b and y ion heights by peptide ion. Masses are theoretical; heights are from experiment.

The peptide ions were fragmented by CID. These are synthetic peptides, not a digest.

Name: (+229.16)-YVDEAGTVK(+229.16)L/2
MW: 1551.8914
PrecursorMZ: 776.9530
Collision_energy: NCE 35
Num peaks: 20
393.234 25 b1+
473.792 2 y7++
489.360 28 y2+
492.302 16 b2+
531.306 2 y8++
580.840 1 y9++
588.428 13 y3+
607.329 100 b3+
689.476 11 y4+
711.406 97 b9++
736.371 29 b4+
746.497 31 y5+
807.409 16 b5+
817.534 28 y6+
864.430 7 b6+
946.577 78 y7+
965.478 10 b7+
1061.604 27 y8+
1064.546 10 b8+
1160.672 22 y9+

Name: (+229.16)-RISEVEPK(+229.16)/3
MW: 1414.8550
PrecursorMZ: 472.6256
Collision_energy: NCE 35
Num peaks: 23
188.642 5 y1++
193.639 3 b1++
237.168 23 y2++
250.181 1 b2++
293.697 11 b3++
301.689 9 y3++
351.223 4 y4++
358.219 96 b4++
376.276 100 y1+
386.271 18 b1+
407.753 46 b5++
415.745 23 y5++
459.261 46 y6++
499.355 11 b2+
520.801 14 b7++
586.387 11 b3+
602.371 12 y3+
701.440 14 y4+
715.430 9 b4+
814.498 13 b5+
830.482 2 y5+
917.514 1 y6+
943.541 19 b6+

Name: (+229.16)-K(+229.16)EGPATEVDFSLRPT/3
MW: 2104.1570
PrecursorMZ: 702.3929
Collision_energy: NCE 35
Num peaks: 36
217.118 5 y2+
287.171 5 y5++
294.218 2 b1++
358.739 27 b2++
373.219 5 y3+
387.250 12 b3++
435.776 17 b4++
467.753 2 y8++
471.295 24 b5++
486.303 15 y4+
521.818 15 b6++
532.275 2 y9++
573.336 27 y5+
582.798 15 y10++
586.340 100 b7++
587.428 63 b1+
618.317 10 y11++
635.874 41 b8++
666.843 17 y12++
716.471 17 b2+
720.404 85 y6+
759.875 32 y14++
766.922 15 b10++
773.492 27 b3+
810.438 29 b11++
835.431 76 y7+
866.980 20 b12++
870.545 7 b4+
934.499 22 y8+
941.582 7 b5+
945.030 27 b13++
993.557 5 b14++
1063.542 10 y9+
1164.589 5 y10+
1332.679 2 y12+
1389.701 7 y13+

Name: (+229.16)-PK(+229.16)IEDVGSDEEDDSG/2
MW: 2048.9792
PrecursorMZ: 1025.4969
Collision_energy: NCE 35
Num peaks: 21
522.168 4 y5+
599.366 6 b7++
642.882 6 b8++
651.210 4 y6+
684.481 6 b2+
700.395 59 b9++
764.917 24 b10++
766.237 6 y7+
797.565 7 b3+
829.438 20 b11++
853.269 7 y8+
886.951 70 b12++
910.291 4 y9+
926.608 17 b4+
944.465 100 b13++
987.981 24 b14++
1009.359 9 y10+
1041.635 33 b5+
1140.703 9 b6+
1197.724 4 b7+
1399.783 4 b9+

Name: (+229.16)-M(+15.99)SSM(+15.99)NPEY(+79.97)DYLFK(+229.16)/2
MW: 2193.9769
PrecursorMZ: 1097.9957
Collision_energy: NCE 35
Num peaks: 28
376.276 40 y1+
377.206 16 b1+
464.238 6 b2+
523.344 32 y2+
551.270 5 b3+
636.428 19 y3+
692.325 2 y8++
698.305 7 b4+
749.347 11 y9++
799.492 100 y4+
812.348 25 b5+
822.865 3 y10++
866.381 8 y11++
909.401 5 b6+
914.518 20 y5+
1038.443 32 b7+
1157.548 18 y6+
1281.473 4 b8+
1286.591 5 y7+
1383.644 58 y8+
1396.500 39 b9+
1497.686 23 y9+
1559.563 9 b10+
1644.722 3 y10+
1672.647 13 b11+
1731.754 3 y11+
1818.786 13 y12+
1819.716 27 b12+

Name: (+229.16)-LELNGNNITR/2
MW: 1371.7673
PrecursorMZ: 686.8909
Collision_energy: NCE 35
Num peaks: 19
276.167 8 y2+
337.683 3 y6++
343.254 48 b1+
389.251 6 y3+
472.297 100 b2+
503.294 8 y4+
515.767 3 y9++
585.381 38 b3+
617.337 6 y5+
674.358 32 y6+
699.424 28 b4+
756.445 13 b5+
788.401 45 y7+
870.488 26 b6+
901.485 96 y8+
984.531 43 b7+
1030.528 92 y9+
1097.615 38 b8+
1198.663 37 b9+

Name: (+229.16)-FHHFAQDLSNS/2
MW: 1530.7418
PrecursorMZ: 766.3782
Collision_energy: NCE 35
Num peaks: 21
377.239 4 b1+
420.209 1 y4+
435.235 6 b5++
499.264 14 b6++
514.298 16 b2+
535.236 2 y5+
556.777 100 b7++
613.319 52 b8++
651.356 22 b3+
656.835 24 b9++
663.294 4 y6+
713.857 65 b10++
734.332 11 y7+
798.425 22 b4+
869.462 14 b5+
881.400 3 y8+
997.521 12 b6+
1018.459 8 y9+
1112.547 11 b7+
1155.518 2 y10+
1225.632 3 b8+

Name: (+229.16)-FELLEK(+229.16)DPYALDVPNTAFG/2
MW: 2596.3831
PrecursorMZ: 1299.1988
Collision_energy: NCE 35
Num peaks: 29
506.281 4 b2+
606.288 43 y6+
619.365 5 b3+
705.357 12 y7+
732.449 4 b4+
797.450 4 b9++
820.384 1 y8+
832.969 10 b10++
861.492 7 b5+
933.468 2 y9+
947.024 100 b12++
996.558 94 b13++
1004.505 2 y10+
1045.085 4 b14++
1046.562 3 y17++
1102.106 11 b15++
1167.568 2 y11+
1188.149 31 b17++
1218.750 11 b6+
1264.621 29 y12+
1333.777 78 b7+
1379.648 2 y13+
1593.893 7 b9+
1664.930 9 b10+
1736.906 3 y14+
1778.014 5 b11+
1865.948 1 y15+
1893.041 14 b12+
1992.109 24 b13+

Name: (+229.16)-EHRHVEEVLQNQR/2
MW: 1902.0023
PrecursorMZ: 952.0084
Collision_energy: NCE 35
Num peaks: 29
359.213 4 b1+
496.272 4 b2+
509.275 3 b6++
545.279 2 y4+
573.796 4 b7++
623.331 3 b8++
652.373 7 b3+
658.363 4 y5+
679.873 1 b9++
704.376 3 y11++
743.902 5 b10++
757.432 15 y6+
772.906 100 y12++
789.432 3 b4+
800.923 7 b11++
864.953 10 b12++
886.474 20 y7+
888.500 9 b5+
1015.517 4 y8+
1017.543 15 b6+
1114.585 6 y9+
1146.585 11 b7+
1245.654 3 b8+
1251.644 24 y10+
1358.738 3 b9+
1486.796 3 b10+
1544.804 1 y12+
1600.839 2 b11+
1728.898 5 b12+

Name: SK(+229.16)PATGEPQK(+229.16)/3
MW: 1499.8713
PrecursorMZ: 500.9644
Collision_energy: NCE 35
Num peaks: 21
252.671 1 y2++
301.197 87 y3++
307.197 1 b4++
357.721 4 b5++
365.718 2 y4++
376.276 8 y1+
386.232 3 b6++
394.229 2 y5++
444.753 5 y6++
445.297 19 b2+
450.753 100 b7++
480.272 6 y7++
504.334 1 y2+
528.798 20 y8++
563.309 6 b9++
601.387 52 y3+
613.387 3 b4+
714.435 4 b5+
771.456 2 b6+
787.451 2 y5+
900.499 29 b7+

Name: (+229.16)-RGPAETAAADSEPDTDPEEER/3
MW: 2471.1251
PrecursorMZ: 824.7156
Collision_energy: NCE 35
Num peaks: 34
304.162 4 y2+
370.716 3 b5++
421.240 3 b6++
433.204 3 y3+
443.293 2 b2+
456.759 5 b7++
544.231 9 y9++
585.309 3 b10++
628.825 11 b11++
659.299 73 y5+
693.347 88 b12++
740.425 2 b5+
741.873 3 b13++
774.326 3 y6+
799.386 14 b14++
841.473 1 b6+
849.910 2 b15++
875.374 12 y7+
907.424 100 b16++
912.510 2 b7+
983.547 3 b8+
990.401 3 y8+
1020.471 4 b18++
1054.584 3 b9+
1084.993 10 b19++
1087.454 47 y9+
1149.514 2 b20++
1169.611 5 b10+
1216.496 2 y10+
1256.643 1 b11+
1303.528 14 y11+
1385.686 10 b12+
1418.555 3 y12+
1489.593 1 y13+

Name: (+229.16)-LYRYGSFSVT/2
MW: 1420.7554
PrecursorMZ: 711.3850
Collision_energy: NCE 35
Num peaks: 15
343.254 9 b1+
441.755 3 b5++
485.271 7 b6++
506.318 4 b2+
558.806 6 b7++
602.322 50 b8++
651.856 100 b9++
662.419 15 b3+
882.503 2 b5+
916.452 3 y8+
969.536 7 b6+
1079.516 11 y9+
1116.604 4 b7+
1203.636 11 b8+
1302.704 2 b9+

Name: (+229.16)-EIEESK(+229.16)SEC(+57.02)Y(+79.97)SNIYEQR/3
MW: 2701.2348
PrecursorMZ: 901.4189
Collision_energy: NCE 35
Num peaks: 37
303.178 43 y2+
359.213 37 b1+
411.709 1 y6++
432.220 15 y3+
472.297 24 b2+
587.840 83 b6++
595.283 50 y4+
601.339 52 b3+
631.356 38 b7++
656.755 6 y9++
695.877 67 b8++
708.367 23 y5+
721.276 3 y10++
730.382 69 b4+
764.792 4 y11++
775.892 37 b9++
817.414 18 b5+
822.410 20 y6+
909.442 17 y7+
940.923 14 b11++
943.421 19 y12++
986.937 75 y13++
997.945 100 b12++
1051.459 17 y14++
1054.487 72 b13++
1115.980 9 y15++
1136.018 66 b14++
1152.472 20 y8+
1172.522 49 y16++
1174.672 12 b6+
1200.540 69 b15++
1261.704 5 b7+
1264.569 92 b16++
1312.503 30 y9+
1390.747 4 b8+
1441.545 3 y10+
1528.577 18 y11+

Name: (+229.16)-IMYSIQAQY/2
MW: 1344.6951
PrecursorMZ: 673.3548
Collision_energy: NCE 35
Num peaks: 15
310.140 25 y2+
343.254 5 b1+
381.177 15 y3+
474.295 15 b2+
509.235 28 y4+
622.320 5 y5+
637.358 28 b3+
709.352 8 y6+
724.390 23 b4+
837.474 95 b5+
872.415 5 y7+
965.533 100 b6+
1003.455 3 y8+
1036.570 63 b7+
1164.628 5 b8+